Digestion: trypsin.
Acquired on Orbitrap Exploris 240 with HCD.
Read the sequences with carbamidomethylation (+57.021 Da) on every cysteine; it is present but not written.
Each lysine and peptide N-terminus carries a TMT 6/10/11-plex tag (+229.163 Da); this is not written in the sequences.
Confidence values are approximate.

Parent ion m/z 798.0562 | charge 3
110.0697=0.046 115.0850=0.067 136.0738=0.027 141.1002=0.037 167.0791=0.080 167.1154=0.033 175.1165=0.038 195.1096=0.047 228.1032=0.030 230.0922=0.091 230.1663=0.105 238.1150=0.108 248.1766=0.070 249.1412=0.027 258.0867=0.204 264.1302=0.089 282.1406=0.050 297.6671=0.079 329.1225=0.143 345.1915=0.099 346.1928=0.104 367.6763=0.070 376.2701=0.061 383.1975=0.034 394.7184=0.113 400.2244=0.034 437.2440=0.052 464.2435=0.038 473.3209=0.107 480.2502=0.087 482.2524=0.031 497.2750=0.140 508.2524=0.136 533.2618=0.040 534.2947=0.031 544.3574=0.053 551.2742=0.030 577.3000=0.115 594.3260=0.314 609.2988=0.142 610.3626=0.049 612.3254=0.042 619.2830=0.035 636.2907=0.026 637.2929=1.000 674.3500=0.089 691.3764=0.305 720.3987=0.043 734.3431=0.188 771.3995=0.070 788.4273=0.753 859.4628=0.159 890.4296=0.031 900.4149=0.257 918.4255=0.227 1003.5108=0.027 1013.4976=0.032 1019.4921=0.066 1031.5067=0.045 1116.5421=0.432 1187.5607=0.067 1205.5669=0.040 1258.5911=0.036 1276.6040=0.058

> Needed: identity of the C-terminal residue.
That is arginine (R).

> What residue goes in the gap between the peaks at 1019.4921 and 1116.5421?
Taking the difference yields 97.0500, in agreement with proline (P), residue mass 97.0528.

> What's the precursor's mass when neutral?
Taking the proton mass 1.00728 off the m/z and then multiplying by 3 gives 2391.147 Da.

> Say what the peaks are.
136.0738 imm. Y, 167.1154 internal-PP-CO, 175.1165 y1, 195.1096 internal-PP, 230.0922 internal-PC-CO, 230.1663 intact tag, 249.1412 y4 2+, 258.0867 internal-PC, 264.1302 internal-PPS-H2O, 282.1406 internal-PPS, 297.6671 y5 2+, 329.1225 internal-APC, 345.1915 b1, 346.1928 y6 2+, 383.1975 y3-NH3, 394.7184 y7 2+, 400.2244 y3, 480.2502 y4-NH3, 482.2524 internal-PPSLS, 497.2750 y4, 508.2524 b2, 577.3000 y5-NH3, 594.3260 y5, 609.2988 a3, 619.2830 b3-H2O, 637.2929 b3, 674.3500 y6-NH3, 691.3764 y6, 734.3431 b4, 771.3995 y7-NH3, 788.4273 y7, 859.4628 y8, 890.4296 a6, 900.4149 b6-H2O, 918.4255 b6, 1003.5108 a7, 1013.4976 b7-H2O, 1019.4921 y9, 1031.5067 b7, 1116.5421 y10, 1187.5607 b9-H2O, 1205.5669 b9, 1258.5911 b10-H2O, 1276.6040 b10

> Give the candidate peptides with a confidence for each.
  DYEPPSLSSAPCAPPPPPQR (99%)

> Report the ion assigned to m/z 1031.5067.
At m/z 1031.5067 the ion is b7, which denotes the first 7 residues (DYEPPSL), charge 1+.

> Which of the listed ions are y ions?
y1, y3, y4, y5, y6, y7, y8, y9 and y10.

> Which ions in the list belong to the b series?
b1, b2, b3, b4, b6, b7, b9 and b10.